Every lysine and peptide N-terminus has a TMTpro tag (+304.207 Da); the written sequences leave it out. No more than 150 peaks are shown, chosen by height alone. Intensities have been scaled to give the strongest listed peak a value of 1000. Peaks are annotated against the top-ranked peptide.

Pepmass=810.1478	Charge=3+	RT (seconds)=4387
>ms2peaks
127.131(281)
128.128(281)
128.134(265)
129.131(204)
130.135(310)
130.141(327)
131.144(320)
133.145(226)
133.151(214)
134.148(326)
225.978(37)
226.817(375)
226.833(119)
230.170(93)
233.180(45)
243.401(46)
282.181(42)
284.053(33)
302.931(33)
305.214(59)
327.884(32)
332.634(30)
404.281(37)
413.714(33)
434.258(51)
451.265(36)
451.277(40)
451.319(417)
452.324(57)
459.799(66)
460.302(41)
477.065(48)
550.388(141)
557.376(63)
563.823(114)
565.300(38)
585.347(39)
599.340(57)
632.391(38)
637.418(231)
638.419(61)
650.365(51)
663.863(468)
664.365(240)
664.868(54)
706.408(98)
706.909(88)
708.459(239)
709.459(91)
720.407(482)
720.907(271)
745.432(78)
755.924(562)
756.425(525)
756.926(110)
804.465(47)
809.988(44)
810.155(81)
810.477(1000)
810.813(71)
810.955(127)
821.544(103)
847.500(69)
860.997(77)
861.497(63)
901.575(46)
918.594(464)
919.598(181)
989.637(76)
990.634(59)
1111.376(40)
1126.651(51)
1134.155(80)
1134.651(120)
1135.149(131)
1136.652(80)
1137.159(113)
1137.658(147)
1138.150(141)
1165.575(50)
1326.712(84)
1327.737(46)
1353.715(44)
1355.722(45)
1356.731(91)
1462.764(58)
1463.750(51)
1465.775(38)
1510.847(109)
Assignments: y(1) 451.319 | y(2) 550.388 | y(3) 637.418 | y(4) 708.459 | y(5) 821.544 | y(6) 918.594 | y(6)^2+ 459.799 | y(7) 989.637 | b(1) 434.258 | b(2) 565.300 | b(4) 1126.651 | b(4)^2+ 563.823 | b(5)^2+ 599.340 | b(6) 1326.712 | b(6)^2+ 663.863 | b(7)^2+ 720.407 | b(8) 1510.847 | b(8)^2+ 755.924 | b(9)^2+ 804.465 | b(10)^2+ 860.997 | y(6)-NH3 901.575 | LAP internal 282.181 | tag ion 305.214 | reporter 127.131 | reporter 128.128 | reporter 128.134 | reporter 129.131 | reporter 130.135 | reporter 130.141 | reporter 131.144 | reporter 133.145 | reporter 133.151 | reporter 134.148 | y(1) isotope 452.324 | y(6)^2+ isotope 460.302 | y(3) isotope 638.419 | b(6)^2+ isotope 664.365 | b(6)^2+ 2nd isotope 664.868 | y(4) isotope 709.459 | b(7)^2+ isotope 720.907 | b(8)^2+ isotope 756.425 | b(8)^2+ 2nd isotope 756.926 | b(10)^2+ isotope 861.497 | y(6) isotope 919.598 | y(7) isotope 990.634
Suggested sequence: EMKEAELAPLASVK (99%)
Modifications: only the fixed ones | Mass error: -0.5 ppm | Intensity explained: 67% | Bonds covered: 12 of 13 | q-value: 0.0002 | Protein: Succinate-semialdehyde dehydrogenase (NADP+) (gabD, Q6MLS9) | Protein positions: 287-300 | Organism: Bdellovibrio bacteriovorus | Residues the ladder does not order: K3-E4

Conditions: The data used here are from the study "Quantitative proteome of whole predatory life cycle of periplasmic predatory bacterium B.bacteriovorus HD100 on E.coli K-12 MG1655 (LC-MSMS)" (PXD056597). Sampled organism(s): Bdellovibrio bacteriovorus HD100. Recorded for this sample: strain: HD100 and K-12 MG1655; material: cell pellet; genotype: wild type; medium: Ca/HEPES buffer. Enzyme: trypsin. Instrument for these spectra: Orbitrap Fusion Lumos.